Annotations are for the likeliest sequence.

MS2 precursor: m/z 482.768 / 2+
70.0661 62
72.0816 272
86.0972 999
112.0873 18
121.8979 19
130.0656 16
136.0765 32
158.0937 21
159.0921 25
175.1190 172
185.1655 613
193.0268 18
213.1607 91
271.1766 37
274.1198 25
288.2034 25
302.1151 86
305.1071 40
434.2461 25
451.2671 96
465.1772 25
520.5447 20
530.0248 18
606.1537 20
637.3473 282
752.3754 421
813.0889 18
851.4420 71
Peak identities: 86.0972 immonium L/I, 185.1655 a2, 752.3754 y5, 637.3473 y4, 72.0816 immonium V, 175.1190 y1, 451.2671 y3, 213.1607 b2, 302.1151 internal DW, 851.4420 y6, 271.1766 y2-NH3, 136.0765 immonium Y, 288.2034 y2, 274.1198 internal DW-CO, 159.0921 immonium W, 465.1772 internal DWY, 158.0937 y1-NH3, 112.0873 immonium R-NH3
Ranked matches:
  LVDWYLR	near certain, 99%
Elemental formula: C47H69N11O11
Monoisotopic mass: 963.5178 Da
Share of listed intensity explained: 93%
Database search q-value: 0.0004
Protein match: Eukaryotic translation initiation factor 3 subunit L (SMACR_00095, A0A8S8ZTP2)
Location: 461-467
Protein's organism: Sordaria macrospora
Order not fixed by the main ion series: none

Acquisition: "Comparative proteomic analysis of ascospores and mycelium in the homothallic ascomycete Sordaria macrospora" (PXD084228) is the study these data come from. This sample is of Sordaria macrospora origin. enzyme=trypsin. Acquisition: HCD on Q Exactive HF.